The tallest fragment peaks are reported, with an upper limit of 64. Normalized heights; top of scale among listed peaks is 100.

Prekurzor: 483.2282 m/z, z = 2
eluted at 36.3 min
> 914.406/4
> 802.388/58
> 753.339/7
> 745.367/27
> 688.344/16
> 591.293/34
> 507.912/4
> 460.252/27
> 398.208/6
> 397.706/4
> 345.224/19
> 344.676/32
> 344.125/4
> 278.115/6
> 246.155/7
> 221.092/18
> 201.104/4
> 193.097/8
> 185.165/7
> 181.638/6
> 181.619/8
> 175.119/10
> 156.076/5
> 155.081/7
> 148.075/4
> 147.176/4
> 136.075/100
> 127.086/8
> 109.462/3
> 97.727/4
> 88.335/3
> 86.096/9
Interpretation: YGGPMDVAR
Estimated confidence: 0.99
Theoretical neutral mass: 964.4437 Da
Precursor error: -1.9 ppm
Bonds covered: 8 of 8
Neutral mass: 964.442 Da
Peak labels: 127.086 = GP-CO internal, 136.075 = imm(Y), 155.081 = GP internal, 175.119 = y1, 193.097 = a2, 221.092 = b2, 246.155 = y2, 278.115 = b3, 344.125 = PMD internal, 344.676 = y6 2+, 345.224 = y3, 460.252 = y4, 591.293 = y5, 688.344 = y6, 745.367 = y7, 802.388 = y8

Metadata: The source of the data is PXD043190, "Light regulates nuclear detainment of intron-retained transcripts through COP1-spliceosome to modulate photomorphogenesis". The origin of the sample is Arabidopsis thaliana. Experimental condition: genotype: DCS1 overexpression (YFP tag); treatment: immunoprecipitation bait DCS1 (YFP tag). The proteins had been digested by trypsin. Which instrument and fragmentation? Orbitrap Fusion and HCD.